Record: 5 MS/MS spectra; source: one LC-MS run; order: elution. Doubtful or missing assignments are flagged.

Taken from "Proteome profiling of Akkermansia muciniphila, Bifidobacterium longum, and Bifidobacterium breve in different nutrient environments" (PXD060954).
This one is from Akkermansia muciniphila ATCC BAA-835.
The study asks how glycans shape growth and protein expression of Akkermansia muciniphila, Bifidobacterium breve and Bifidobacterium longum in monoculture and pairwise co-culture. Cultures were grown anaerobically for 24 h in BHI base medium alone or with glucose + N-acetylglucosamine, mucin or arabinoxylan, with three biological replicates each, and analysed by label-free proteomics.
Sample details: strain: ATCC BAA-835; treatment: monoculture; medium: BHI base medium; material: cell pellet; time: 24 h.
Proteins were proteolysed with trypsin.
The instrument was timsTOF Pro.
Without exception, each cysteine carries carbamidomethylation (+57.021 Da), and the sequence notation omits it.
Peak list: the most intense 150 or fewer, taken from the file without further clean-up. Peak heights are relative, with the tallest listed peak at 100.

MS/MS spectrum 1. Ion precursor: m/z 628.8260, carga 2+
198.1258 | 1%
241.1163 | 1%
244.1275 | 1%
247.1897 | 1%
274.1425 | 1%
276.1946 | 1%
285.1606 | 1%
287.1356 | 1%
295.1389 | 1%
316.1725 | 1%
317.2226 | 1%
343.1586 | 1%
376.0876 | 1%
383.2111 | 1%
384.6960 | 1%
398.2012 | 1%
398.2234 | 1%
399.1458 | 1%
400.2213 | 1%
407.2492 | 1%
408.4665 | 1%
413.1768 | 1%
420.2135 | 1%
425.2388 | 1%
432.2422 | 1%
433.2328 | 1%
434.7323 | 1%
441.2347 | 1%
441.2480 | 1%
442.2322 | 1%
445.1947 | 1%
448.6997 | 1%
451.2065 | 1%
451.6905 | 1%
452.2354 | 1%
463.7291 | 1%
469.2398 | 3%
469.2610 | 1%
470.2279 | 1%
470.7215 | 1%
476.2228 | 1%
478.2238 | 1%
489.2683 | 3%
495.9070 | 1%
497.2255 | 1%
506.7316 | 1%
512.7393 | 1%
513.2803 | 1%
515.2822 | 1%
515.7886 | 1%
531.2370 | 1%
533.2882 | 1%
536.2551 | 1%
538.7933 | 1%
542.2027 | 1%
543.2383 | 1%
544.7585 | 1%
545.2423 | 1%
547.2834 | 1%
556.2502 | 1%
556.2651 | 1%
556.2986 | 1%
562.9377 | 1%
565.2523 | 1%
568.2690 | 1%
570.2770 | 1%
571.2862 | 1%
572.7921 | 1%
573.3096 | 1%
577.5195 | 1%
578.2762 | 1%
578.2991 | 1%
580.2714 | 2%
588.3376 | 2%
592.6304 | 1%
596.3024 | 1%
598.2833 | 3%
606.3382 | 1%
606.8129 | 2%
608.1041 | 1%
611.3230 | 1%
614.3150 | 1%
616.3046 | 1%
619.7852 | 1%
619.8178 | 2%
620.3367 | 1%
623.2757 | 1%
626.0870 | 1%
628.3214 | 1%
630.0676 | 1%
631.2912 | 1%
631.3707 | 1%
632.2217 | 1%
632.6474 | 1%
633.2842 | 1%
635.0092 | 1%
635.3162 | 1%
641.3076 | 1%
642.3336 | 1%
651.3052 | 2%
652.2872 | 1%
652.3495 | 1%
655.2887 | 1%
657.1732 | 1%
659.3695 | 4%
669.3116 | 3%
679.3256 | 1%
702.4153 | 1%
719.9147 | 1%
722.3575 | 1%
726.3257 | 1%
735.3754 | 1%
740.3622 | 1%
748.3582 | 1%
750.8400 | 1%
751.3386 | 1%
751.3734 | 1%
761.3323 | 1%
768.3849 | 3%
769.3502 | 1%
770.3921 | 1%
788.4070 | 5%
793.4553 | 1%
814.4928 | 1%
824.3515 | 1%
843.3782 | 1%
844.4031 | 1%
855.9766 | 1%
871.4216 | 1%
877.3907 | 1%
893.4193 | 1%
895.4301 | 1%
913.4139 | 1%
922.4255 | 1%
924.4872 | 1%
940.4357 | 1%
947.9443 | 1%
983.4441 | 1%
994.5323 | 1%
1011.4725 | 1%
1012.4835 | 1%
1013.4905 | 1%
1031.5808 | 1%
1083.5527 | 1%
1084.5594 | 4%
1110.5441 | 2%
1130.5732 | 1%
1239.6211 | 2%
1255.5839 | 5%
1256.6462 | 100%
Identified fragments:
m/z 317.22: y3 +AVK
m/z 432.24: y4 +D
m/z 489.27: y5 +G
m/z 588.34: y6 +V
m/z 659.37: y7 +A
m/z 788.41: y8 +E
m/z 1084.56: y11 +D[-18.0106]KA
m/z 578.30: y12^2 +A
m/z 398.20: b4
m/z 469.24: b5 +A
m/z 598.28: b6 +E
m/z 669.31: b7 +A
m/z 768.38: b8 +V
m/z 384.70: b8^2
m/z 940.44: b10 +GD
m/z 470.72: b10^2
m/z 1011.47: b11 +A
m/z 1110.54: b12 +V
m/z 642.33: y7-17
m/z 770.39: y8-18
m/z 580.27: b6-18
m/z 651.31: b7-18
m/z 652.29: b7-17
m/z 751.37: b8-17
m/z 922.43: b10-18
m/z 497.23: b11-18^2
m/z 441.25: a5
m/z 619.82: precursor-18^2
m/z 1256.65: precursor
m/z 343.16: internal AVGD
m/z 400.22: internal KAEA
m/z 1012.48: b11+i
Candidate sequences: {"TAD[-18.0106]KAEAVGDAVK": "leaning", "T[-18.0106]ADKAEAVGDAVK": "doubtful"}
The doubt is over which residue is modified.

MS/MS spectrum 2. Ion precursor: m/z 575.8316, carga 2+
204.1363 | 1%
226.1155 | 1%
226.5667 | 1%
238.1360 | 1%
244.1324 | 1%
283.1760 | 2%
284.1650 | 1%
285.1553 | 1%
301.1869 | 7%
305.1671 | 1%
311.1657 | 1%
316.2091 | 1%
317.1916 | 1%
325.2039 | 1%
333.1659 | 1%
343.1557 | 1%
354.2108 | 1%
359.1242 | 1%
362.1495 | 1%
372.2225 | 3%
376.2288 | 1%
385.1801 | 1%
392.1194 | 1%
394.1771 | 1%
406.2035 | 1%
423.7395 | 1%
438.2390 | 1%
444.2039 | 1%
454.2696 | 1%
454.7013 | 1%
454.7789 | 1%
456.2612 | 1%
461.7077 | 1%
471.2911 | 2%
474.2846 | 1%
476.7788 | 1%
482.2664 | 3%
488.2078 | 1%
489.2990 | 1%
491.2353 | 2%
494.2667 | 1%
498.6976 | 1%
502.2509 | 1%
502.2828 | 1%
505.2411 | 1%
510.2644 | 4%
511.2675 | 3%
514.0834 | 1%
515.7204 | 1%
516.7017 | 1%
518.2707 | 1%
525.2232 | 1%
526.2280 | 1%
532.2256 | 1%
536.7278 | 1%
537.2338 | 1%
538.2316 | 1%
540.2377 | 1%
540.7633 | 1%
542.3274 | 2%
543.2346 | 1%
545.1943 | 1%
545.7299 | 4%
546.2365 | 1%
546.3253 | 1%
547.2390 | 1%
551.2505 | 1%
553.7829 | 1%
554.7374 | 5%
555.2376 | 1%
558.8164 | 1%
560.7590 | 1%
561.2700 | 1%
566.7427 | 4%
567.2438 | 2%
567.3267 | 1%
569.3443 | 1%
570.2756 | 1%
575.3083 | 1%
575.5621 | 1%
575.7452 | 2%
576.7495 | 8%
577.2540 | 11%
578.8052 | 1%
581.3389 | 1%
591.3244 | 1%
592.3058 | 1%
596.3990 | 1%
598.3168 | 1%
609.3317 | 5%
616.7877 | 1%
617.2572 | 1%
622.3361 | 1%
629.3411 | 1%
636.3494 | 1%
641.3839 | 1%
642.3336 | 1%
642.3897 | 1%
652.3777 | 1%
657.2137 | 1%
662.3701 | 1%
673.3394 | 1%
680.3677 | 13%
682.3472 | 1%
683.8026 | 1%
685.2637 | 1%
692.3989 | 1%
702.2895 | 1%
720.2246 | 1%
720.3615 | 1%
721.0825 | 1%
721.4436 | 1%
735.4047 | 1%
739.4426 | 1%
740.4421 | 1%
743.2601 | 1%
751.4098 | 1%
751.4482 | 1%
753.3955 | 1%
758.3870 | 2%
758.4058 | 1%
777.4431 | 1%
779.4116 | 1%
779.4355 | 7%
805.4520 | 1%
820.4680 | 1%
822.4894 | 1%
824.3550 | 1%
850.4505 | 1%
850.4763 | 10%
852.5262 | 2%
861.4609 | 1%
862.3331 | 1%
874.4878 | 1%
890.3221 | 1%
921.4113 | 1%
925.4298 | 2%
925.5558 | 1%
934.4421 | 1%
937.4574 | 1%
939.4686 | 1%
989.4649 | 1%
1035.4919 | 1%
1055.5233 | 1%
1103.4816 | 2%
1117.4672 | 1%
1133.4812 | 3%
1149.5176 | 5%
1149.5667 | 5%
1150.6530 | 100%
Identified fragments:
m/z 204.14: y2 +GK
m/z 301.19: y3 +P
m/z 372.22: y4 +A
m/z 471.29: y5 +V
m/z 542.33: y6 +A
m/z 226.12: b3 +S[-18.0106]GV
m/z 510.26: b7
m/z 609.33: b8 +V
m/z 680.37: b9 +A
m/z 779.44: b10 +V
m/z 850.48: b11 +A
m/z 283.18: y3-18
m/z 354.21: y4-18
m/z 454.27: y5-17
m/z 591.32: b8-18
m/z 482.27: a7
m/z 581.34: a8
m/z 652.38: a9
m/z 751.45: a10
m/z 1150.65: precursor
m/z 285.16: internal GGGL
m/z 511.27: b7+i
Candidate sequences: {"S[-18.0106]GVGGGLVAVAPGK": "fairly confident"}
Bonds covered: 7 of 13

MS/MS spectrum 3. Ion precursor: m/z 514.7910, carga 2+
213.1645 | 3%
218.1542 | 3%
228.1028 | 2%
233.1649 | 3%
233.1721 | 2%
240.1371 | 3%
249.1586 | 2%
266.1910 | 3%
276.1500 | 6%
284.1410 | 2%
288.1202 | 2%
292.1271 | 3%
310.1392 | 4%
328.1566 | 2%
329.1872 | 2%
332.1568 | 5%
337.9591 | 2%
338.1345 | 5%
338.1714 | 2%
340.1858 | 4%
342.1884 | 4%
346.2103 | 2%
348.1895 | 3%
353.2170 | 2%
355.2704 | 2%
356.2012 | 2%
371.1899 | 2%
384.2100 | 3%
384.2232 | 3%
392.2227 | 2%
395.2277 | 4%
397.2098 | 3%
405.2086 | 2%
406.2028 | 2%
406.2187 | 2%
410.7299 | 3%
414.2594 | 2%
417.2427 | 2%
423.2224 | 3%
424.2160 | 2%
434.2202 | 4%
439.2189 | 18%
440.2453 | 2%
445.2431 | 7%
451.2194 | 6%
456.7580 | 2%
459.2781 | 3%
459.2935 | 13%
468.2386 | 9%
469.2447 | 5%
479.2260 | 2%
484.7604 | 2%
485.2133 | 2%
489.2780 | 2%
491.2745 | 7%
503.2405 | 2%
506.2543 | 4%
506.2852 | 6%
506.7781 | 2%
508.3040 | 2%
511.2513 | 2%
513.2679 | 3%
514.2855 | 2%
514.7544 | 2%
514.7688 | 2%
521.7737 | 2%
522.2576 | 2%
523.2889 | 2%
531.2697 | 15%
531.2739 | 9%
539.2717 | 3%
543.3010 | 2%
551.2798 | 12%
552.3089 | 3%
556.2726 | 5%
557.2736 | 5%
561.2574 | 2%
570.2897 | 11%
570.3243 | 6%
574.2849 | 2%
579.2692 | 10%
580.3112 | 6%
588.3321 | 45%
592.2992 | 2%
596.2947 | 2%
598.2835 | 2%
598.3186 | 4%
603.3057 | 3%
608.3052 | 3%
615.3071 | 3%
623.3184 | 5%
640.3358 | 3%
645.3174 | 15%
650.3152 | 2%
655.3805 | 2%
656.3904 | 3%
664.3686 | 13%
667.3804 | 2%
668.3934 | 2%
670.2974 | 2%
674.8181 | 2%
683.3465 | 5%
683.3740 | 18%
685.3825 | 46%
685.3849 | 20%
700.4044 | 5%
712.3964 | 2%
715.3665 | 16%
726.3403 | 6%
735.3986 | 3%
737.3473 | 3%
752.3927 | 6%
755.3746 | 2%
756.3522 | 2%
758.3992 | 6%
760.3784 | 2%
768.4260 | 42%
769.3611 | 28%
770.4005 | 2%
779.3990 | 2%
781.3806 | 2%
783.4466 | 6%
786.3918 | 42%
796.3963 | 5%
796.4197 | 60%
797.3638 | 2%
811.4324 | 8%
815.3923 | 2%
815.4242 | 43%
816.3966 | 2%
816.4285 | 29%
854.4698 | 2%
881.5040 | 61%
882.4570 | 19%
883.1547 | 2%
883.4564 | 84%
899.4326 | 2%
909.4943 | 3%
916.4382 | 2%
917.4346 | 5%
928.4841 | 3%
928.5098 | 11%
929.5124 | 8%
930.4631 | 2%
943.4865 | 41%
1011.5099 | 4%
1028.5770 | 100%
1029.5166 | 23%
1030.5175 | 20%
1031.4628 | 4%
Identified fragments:
m/z 346.21: y3 +QAK
m/z 459.29: y4 +L
m/z 588.33: y5 +E
m/z 685.38: y6 +P
m/z 768.43: y7 +T[-18.0106]
m/z 881.50: y8 +L
m/z 570.29: b5
m/z 683.37: b6 +L
m/z 811.43: b7 +Q
m/z 570.32: y5-18
m/z 667.38: y6-18
m/z 233.16: a2
m/z 655.38: a6
m/z 1028.58: precursor
m/z 292.13: internal T[-18.0106]PE-18
m/z 310.14: internal T[-18.0106]PE
m/z 340.19: internal PEL
m/z 371.19: internal ELQ
m/z 423.22: internal LT[-18.0106]PE
Candidate sequences: {"FLT[-18.0106]PELQAK": "fairly confident"}
Bonds covered: 7 of 8

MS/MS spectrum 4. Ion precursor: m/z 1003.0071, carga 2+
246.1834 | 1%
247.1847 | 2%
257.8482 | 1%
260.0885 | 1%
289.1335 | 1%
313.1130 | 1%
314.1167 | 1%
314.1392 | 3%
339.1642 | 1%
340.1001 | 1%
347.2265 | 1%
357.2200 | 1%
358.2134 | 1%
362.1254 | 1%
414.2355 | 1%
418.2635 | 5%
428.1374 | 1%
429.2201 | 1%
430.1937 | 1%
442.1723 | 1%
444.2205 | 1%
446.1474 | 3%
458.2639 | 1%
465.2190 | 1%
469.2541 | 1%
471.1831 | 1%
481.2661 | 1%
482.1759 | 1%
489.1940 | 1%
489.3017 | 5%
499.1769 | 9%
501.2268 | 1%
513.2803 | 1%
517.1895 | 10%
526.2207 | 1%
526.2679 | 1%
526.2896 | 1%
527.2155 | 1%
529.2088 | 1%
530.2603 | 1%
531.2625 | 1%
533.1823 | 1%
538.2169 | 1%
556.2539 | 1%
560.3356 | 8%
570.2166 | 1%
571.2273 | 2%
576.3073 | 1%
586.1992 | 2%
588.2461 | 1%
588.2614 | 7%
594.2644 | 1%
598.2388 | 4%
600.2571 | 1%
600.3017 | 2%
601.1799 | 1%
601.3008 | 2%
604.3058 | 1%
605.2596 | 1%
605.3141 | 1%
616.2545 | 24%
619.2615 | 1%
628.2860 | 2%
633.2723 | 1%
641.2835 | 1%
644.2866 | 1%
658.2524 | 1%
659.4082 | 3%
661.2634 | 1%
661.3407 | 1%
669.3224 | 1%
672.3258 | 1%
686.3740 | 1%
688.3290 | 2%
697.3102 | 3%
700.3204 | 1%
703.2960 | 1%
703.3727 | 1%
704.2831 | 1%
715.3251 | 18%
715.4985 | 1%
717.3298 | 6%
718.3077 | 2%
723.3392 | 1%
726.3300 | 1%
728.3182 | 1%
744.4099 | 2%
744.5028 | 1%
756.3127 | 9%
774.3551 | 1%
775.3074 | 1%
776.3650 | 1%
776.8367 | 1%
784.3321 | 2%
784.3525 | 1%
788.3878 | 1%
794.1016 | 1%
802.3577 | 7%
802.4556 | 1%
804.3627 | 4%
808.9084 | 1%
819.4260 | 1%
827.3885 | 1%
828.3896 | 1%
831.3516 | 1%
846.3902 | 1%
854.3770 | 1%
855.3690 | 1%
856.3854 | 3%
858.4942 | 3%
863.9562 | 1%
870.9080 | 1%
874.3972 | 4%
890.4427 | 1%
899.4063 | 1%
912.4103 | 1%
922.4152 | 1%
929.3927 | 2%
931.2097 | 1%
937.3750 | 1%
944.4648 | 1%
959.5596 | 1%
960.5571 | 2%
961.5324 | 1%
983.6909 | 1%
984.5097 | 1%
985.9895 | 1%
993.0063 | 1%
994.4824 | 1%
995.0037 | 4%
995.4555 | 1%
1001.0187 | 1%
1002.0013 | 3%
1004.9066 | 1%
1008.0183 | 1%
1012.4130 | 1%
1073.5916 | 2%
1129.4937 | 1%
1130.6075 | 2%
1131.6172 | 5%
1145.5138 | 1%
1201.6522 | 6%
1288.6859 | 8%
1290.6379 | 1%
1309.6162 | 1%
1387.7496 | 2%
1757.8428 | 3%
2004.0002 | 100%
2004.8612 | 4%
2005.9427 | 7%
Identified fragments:
m/z 246.18: y2 +VK
m/z 347.23: y3 +T
m/z 418.26: y4 +A
m/z 489.30: y5 +A
m/z 560.34: y6 +A
m/z 659.41: y7 +V
m/z 858.49: y10 +GAA
m/z 959.56: y11 +T
m/z 1073.59: y12 +N
m/z 1130.61: y13 +G
m/z 1201.65: y14 +A
m/z 1288.69: y15 +S
m/z 1387.75: y16 +V
m/z 260.09: b3 +SGD
m/z 446.15: b5 +AD
m/z 517.19: b6 +A
m/z 616.25: b7 +V
m/z 715.33: b8 +V
m/z 802.36: b9 +S
m/z 1145.51: b13
m/z 1757.84: b21
m/z 863.96: y20-17^2
m/z 313.11: b4-18
m/z 428.14: b5-18
m/z 499.18: b6-18
m/z 598.24: b7-18
m/z 697.31: b8-18
m/z 784.35: b9-18
m/z 855.37: b10-18
m/z 912.41: b11-18
m/z 489.19: a6
m/z 588.26: a7
m/z 993.01: precursor-18^2
m/z 1002.00: precursor^2
m/z 960.56: y11+i
m/z 1131.62: y13+i
Candidate sequences: {"SGDADAVVSAGNTGAAVAAATVK isolated at M+2": "confident"}
Bonds covered: 16 of 22

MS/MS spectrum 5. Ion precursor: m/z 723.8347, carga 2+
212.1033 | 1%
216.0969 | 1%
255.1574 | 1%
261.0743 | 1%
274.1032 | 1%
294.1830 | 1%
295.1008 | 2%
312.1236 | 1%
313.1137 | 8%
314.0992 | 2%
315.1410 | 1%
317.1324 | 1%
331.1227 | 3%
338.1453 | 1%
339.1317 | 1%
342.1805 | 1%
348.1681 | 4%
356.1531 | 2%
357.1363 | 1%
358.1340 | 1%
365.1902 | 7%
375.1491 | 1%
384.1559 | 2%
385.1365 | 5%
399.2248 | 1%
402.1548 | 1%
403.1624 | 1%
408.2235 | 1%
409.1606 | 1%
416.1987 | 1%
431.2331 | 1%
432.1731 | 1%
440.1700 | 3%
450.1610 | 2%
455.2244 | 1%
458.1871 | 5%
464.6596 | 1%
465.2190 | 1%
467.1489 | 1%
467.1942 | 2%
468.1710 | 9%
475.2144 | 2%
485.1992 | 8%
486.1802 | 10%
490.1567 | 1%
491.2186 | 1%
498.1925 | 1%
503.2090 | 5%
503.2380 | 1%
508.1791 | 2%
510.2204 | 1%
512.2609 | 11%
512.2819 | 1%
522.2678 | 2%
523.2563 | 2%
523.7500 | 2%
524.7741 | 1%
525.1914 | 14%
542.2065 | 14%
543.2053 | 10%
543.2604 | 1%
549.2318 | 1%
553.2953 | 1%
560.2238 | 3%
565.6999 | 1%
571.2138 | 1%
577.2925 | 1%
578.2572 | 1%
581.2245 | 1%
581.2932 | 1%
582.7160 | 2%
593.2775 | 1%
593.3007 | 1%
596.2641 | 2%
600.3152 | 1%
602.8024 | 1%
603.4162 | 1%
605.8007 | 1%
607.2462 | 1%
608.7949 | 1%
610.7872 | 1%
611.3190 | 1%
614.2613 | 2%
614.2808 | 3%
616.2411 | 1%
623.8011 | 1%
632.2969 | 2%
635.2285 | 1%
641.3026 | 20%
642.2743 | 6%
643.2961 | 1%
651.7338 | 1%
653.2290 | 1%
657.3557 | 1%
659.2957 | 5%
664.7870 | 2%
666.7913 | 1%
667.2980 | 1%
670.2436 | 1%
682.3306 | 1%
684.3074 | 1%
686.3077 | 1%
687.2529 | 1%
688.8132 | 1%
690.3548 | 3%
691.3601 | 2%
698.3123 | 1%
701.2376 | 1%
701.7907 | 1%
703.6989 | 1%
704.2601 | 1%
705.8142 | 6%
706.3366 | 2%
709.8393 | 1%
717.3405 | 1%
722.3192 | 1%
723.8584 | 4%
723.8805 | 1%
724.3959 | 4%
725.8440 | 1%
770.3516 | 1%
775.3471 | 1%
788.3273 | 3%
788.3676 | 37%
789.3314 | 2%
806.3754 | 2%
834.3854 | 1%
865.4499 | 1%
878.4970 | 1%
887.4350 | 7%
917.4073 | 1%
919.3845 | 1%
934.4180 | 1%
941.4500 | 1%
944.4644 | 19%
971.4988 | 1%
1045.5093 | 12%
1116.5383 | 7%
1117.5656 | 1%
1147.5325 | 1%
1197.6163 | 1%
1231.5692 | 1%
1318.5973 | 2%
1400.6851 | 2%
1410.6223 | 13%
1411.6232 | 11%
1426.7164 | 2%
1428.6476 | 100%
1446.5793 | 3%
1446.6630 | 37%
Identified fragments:
m/z 365.19: y2 +W[+3.9949]R
m/z 512.26: y3 +F
m/z 641.30: y4 +E
m/z 788.37: y5 +F
m/z 887.44: y6 +V
m/z 944.46: y7 +G
m/z 1045.51: y8 +T
m/z 523.26: y8^2
m/z 1116.54: y9 +A
m/z 1231.57: y10 +D
m/z 1318.60: y11 +S
m/z 216.10: b2 +QS
m/z 331.12: b3 +D
m/z 402.15: b4 +A
m/z 503.21: b5 +T
m/z 560.22: b6 +G
m/z 659.30: b7 +V
m/z 806.38: b8 +F
m/z 348.17: y2-17
m/z 770.35: y5-18
m/z 313.11: b3-18
m/z 314.10: b3-17
m/z 384.16: b4-18
m/z 385.14: b4-17
m/z 485.20: b5-18
m/z 486.18: b5-17
m/z 642.27: b7-17
m/z 917.41: b9-18
m/z 475.21: a5
m/z 1446.66: precursor
m/z 274.10: internal SDA
m/z 375.15: internal SDAT
m/z 467.19: internal EFW[+3.9949]
m/z 614.26: internal FEFW[+3.9949]
Candidate sequences: {"QSDATGVFEFW[+3.9949]R": "fairly confident"}
Bonds covered: 10 of 11